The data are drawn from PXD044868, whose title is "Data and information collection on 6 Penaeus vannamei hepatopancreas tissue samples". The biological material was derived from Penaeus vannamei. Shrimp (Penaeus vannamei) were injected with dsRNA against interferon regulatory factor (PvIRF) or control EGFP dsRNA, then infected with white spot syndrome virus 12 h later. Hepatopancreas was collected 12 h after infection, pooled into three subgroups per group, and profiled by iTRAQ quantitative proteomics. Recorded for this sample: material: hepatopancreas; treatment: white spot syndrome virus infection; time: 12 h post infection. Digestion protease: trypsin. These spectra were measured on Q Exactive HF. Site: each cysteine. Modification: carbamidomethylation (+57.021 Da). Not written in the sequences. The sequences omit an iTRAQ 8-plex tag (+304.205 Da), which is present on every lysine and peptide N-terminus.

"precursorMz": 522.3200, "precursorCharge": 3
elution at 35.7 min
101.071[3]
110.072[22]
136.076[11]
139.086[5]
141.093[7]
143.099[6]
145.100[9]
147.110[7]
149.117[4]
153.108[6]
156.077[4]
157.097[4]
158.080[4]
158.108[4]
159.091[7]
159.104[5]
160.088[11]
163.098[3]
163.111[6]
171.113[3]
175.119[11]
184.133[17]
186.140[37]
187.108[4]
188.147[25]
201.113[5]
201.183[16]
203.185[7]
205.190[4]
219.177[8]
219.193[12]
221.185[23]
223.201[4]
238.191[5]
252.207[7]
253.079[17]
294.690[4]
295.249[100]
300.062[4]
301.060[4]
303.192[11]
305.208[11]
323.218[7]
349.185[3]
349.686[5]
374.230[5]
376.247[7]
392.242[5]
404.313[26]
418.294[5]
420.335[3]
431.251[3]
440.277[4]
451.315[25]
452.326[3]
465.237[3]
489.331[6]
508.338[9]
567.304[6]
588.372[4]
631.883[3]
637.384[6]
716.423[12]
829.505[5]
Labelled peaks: b1 (392.242); y1 (451.315); y2 (508.338); b3 (588.372); y3 (637.384); b5 (716.423); b6 (829.505)
Best hit: SPVAGIVEGK - 90%
Modifications: only the fixed ones | Precursor error: -4.1 ppm | Explained intensity: 11% | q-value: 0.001 | Protein: Putative homeodomain transcription factor (C7M84_001870, A0A423TSH6) | Residues: 176-185 | Protein's organism: Penaeus vannamei | Stretches of unproven order: P2-V3, A4-G5